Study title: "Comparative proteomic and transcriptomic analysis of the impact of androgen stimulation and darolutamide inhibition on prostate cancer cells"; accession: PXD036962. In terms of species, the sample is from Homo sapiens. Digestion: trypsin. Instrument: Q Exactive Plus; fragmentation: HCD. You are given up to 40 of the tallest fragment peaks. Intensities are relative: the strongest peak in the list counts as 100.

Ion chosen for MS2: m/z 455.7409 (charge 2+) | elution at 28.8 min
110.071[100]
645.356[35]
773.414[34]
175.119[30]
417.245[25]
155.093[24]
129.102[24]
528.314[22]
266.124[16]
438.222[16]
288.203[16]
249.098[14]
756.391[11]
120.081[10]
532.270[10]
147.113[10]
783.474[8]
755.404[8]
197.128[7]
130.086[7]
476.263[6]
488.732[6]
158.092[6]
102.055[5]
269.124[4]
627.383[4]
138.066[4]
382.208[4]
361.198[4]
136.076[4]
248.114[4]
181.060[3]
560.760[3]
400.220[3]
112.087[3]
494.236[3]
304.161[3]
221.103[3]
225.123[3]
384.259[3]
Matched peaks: 175.119 -> y(1), 304.161 -> y(2), 417.245 -> y(3), 532.270 -> y(4), 645.356 -> y(5), 773.414 -> y(6), 266.124 -> b(2), 494.236 -> b(4), 158.092 -> y(1)-NH3, 400.220 -> y(3)-NH3, 755.404 -> y(6)-H2O, 756.391 -> y(6)-NH3, 248.114 -> b(2)-H2O, 249.098 -> b(2)-NH3, 361.198 -> b(3)-H2O, 102.055 -> imm. E, 110.071 -> imm. H, 112.087 -> imm. R-NH3
Ranking: {"HQLDLER": 0.99}
Modified residues: none | Error: +0.5 ppm | From protein: Calpain-7 (CAPN7, Q9Y6W3) | Protein positions: 83-89 | Protein's organism: Homo sapiens | Observed mass: 909.467 Da